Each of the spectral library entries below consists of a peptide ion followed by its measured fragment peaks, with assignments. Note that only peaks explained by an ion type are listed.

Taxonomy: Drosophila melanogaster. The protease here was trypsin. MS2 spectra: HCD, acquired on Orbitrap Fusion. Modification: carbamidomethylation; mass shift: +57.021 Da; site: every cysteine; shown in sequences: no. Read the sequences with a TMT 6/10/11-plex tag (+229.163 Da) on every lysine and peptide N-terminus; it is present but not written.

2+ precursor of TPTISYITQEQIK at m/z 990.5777
	136.075  177 = immonium Y
	230.170  999 = cleaved tag
	303.223  448 = a1
	331.217  472 = b1
	376.276  403 = y1
	489.361  228 = y2
	529.320  216 = b3
	562.290  121 = PTISY internal
	617.417  179 = y3
	642.402  133 = b4
	729.437  217 = b5
	746.461  266 = y4
	892.499  300 = b6
	975.566  349 = y6
	1106.637  103 = b8
	1338.749  204 = y9
	1649.930  286 = y12
Confidence: 99%